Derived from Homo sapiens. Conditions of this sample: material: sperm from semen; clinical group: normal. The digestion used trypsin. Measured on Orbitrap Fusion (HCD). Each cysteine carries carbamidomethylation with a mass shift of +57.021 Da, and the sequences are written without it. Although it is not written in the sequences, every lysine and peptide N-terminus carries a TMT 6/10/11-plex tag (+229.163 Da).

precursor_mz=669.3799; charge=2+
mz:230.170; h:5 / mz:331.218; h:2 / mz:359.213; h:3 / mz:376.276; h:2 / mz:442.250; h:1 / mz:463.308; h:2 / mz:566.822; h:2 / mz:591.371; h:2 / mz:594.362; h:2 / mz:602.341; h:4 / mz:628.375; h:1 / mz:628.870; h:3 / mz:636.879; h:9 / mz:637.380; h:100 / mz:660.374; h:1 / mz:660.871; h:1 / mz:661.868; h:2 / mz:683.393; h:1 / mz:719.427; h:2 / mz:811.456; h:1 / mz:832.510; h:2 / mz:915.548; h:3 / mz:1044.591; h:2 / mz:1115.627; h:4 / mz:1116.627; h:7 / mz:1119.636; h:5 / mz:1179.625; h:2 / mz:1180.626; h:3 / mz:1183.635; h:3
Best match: EM(+15.99)LQQSK
Estimated confidence: 90%
Close rivals: none close
Modified residues: oxidation on M2 | Calculated monoisotopic mass: 1336.7426 Da | Intensity explained: 73% | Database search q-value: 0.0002 | Stretches of unproven order: none
Fragment assignments:
- 376.276: y1
- 463.308: y2
- 591.371: y3
- 719.427: y4
- 832.510: y5
- 359.213: b1
- 915.548: y6-CH4SO
- 442.250: b2-CH4SO
- 683.393: b4-CH4SO
- 811.456: b5-CH4SO
- 331.218: a1
- 637.380: prec-CH4SO++
- 660.374: prec-H2O++
- 660.871: prec-NH3++
- 230.170: whole tag